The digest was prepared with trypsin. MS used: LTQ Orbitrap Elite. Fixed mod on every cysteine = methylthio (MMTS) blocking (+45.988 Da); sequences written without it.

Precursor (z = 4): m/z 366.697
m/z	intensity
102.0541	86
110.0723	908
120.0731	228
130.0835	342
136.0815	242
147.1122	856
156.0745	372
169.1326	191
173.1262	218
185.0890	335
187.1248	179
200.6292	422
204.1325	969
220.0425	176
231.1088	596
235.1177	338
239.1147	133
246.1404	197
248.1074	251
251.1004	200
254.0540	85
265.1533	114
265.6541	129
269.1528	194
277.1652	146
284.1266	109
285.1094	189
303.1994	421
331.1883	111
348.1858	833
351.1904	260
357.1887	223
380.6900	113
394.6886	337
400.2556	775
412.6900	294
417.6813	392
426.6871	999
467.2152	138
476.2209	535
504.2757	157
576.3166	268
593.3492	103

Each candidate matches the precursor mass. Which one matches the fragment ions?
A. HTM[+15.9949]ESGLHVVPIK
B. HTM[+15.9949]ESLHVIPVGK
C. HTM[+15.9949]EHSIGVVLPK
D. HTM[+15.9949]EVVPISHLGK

Choose B, HTM[+15.9949]ESLHVIPVGK. Compare the matched b and y ions: 2 for A, 8 for B, 3 for C and 3 for D.

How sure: 99%
Peak assignments: 102.0541 is immonium E | 110.0723 is immonium H | 147.1122 is y1 | 200.6292 is y4++ | 204.1325 is y2 | 239.1147 is b2 | 303.1994 is y3 | 400.2556 is y4 | 417.6813 is b7-H2O++ | 426.6871 is b7++ | 467.2152 is b8-H2O++ | 476.2209 is b8++